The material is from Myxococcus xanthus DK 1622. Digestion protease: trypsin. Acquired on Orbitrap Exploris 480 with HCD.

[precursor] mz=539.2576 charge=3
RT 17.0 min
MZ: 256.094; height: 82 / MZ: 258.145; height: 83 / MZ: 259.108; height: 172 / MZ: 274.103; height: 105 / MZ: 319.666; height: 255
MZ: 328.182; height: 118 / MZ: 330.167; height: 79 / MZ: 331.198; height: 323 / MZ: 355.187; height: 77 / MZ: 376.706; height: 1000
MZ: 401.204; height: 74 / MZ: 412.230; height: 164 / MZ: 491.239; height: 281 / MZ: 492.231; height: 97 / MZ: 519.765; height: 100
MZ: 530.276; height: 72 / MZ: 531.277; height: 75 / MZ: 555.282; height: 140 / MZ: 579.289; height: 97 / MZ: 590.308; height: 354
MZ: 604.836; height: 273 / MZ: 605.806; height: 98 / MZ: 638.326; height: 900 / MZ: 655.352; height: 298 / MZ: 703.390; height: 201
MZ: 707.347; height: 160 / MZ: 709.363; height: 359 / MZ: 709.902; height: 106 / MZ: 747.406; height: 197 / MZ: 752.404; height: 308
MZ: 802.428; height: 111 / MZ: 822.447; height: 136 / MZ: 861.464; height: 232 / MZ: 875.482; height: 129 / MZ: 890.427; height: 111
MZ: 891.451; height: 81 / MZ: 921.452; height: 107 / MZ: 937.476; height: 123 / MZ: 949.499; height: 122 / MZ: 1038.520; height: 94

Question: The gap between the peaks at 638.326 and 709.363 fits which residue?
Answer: Between the peaks lies a gap of 71.037, matching alanine (A), for which the residue mass is 71.037.

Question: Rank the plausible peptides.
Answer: EFETATDLAPEHQK [very high]

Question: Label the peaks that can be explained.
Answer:
ion	m/z
y5	638.326
y6	709.363
y5^2	319.666
b2-H2O	259.108
y3	412.230
y10^2	555.282
y7	822.447
y8	937.476
y9^2	519.765
y11^2	605.806
y9	1038.520
y2-NH3	258.145
internal TDL	330.167
y6^2	355.187
internal ATDL	401.204
Probable second peptide in the scan: KFGSVLDPSK (2+, m/z 539.30): y3 331.198, b7 747.406, y8 802.428, y9 949.499